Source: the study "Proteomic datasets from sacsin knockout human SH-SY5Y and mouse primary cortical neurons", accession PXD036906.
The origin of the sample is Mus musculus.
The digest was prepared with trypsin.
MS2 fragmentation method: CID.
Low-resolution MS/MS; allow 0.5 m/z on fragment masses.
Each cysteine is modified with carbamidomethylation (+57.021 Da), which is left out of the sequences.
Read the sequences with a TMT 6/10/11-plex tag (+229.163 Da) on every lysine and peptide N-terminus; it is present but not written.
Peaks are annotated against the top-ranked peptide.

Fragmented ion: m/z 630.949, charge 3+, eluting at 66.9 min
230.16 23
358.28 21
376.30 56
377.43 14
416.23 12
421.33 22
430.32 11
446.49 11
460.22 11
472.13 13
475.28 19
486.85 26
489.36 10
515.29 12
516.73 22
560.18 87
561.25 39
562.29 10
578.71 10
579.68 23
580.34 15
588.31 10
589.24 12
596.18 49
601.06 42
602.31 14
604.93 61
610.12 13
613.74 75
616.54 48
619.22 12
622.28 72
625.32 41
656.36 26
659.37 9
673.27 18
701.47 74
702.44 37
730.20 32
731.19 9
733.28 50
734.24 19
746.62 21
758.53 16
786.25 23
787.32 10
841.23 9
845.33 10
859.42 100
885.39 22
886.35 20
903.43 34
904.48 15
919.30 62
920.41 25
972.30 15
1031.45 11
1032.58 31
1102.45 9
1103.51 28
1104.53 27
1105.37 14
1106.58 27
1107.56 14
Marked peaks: 472.13 y3 | 601.06 y4 | 730.20 y5 | 430.32 y6(2+) | 972.30 y7 | 486.85 y7(2+) | 579.68 y8(2+) | 489.36 b2 | 733.28 b4 | 919.30 b5 | 1032.58 b6 | 516.73 b6(2+) | 701.47 b9-H2O(2+) or y10(2+) | 731.19 y5 M+1 | 734.24 b4 M+1 | 920.41 b5 M+1
First choice: MQEDWIEEECHR
Posterior probability: 99%
Molecular formula: C76[13C]4H120N21[15N]O27S2; Bond coverage: 7 of 11; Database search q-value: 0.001; Observed mass: 1889.825 Da